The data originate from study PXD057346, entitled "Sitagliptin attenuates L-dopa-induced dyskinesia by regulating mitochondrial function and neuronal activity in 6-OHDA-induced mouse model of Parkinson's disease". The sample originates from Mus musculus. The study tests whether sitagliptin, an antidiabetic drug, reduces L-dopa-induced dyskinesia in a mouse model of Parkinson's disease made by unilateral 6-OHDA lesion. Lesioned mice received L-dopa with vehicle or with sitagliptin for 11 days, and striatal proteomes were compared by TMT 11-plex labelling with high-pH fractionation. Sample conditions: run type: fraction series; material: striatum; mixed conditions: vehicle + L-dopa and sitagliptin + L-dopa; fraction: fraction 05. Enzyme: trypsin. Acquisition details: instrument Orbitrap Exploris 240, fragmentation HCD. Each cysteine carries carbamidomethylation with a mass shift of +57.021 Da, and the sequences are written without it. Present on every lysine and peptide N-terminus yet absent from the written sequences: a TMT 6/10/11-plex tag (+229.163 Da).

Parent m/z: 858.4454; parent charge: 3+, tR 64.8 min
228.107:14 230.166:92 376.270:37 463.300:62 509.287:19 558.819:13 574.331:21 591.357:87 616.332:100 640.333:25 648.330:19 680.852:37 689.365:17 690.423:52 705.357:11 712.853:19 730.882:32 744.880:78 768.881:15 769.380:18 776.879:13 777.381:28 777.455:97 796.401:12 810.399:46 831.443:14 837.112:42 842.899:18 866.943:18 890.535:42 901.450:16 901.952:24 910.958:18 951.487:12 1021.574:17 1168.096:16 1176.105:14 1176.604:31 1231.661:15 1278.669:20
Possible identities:
#1 M[Oxidation]SMKEVDEQMLSVQSK (0.75)
#2 MSM[Oxidation]KEVDEQMLSVQSK (0.25)
The site of the modification is ambiguous.
Protein match: Tubulin beta-4A chain (Tubb4a, Q9D6F9)
Position in protein: 321-336
Precursor neutral mass: 2572.314 Da
Ion assignments for the leading candidate: 777.46 [y5], 230.17 [cleaved tag], 591.36 [y3], 463.30 [y2], 690.42 [y4], 837.11 [precursor-CH4SO+++], 890.54 [y6], 376.27 [y1], 574.33 [y3-NH3], 1278.67 [y9], 648.33 [b7++], 712.85 [b8++], 1021.57 [y7], 1231.66 [b7-CH4SO], 776.88 [b9++]